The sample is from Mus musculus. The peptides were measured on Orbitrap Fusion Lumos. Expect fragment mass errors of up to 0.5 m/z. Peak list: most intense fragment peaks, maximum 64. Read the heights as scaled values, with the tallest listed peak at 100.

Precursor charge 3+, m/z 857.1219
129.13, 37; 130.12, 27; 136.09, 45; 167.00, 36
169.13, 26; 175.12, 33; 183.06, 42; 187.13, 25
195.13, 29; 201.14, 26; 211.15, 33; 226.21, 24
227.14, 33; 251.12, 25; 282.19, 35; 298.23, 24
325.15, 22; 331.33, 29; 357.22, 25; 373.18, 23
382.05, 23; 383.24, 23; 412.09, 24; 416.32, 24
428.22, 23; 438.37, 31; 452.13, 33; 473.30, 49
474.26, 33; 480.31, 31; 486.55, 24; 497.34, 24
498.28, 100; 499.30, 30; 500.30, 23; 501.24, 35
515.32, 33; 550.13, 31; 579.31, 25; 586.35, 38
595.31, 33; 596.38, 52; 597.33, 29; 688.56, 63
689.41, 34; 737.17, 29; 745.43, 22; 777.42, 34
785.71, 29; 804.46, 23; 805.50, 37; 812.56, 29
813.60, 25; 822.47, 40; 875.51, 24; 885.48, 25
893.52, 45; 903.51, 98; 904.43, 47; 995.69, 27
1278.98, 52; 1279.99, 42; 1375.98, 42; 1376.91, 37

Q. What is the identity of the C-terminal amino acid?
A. Arginine, R.

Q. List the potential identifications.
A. ERET(ph)PPLPPPPPAANLLLLGPSGR
Posterior probability: 99%
Other possibilities: none close

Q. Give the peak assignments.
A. 175.12 y(1) | 298.23 b(5)-H3PO4 2+ | 416.32 y(4) | 452.13 b(8)-H3PO4 2+ or b(7) 2+ | 473.30 y(5) | 498.28 b(4)-H3PO4 | 499.30 b(4)-H3PO4 M+1 | 579.31 b(4)-NH3 | 586.35 y(6) | 595.31 b(5)-H3PO4 | 596.38 b(4) | 688.56 y(14) 2+ | 737.17 y(15) 2+ | 785.71 y(16) 2+ | 805.50 b(7)-H3PO4 | 812.56 y(8) | 875.51 a(7) | 885.48 b(7)-H2O | 903.51 b(7) | 904.43 b(7) M+1 | 1278.98 y(13) | 1279.99 y(13) M+1 | 1375.98 y(14) | 1376.91 y(14) M+1

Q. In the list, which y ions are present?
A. y1, y4, y5, y6, y8, y13, y14, y15 and y16.

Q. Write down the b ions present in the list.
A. b4 and b7.

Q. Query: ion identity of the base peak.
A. Ion b(4)-H3PO4 is the peak at m/z 498.28: the first 4 residues (ERET), charge 1+ after loss of phosphoric acid.

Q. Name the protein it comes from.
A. Neuronal tyrosine-phosphorylated phosphoinositide-3-kinase adapter 1 (Nyap1, Q6PFX7), residues 377 to 400.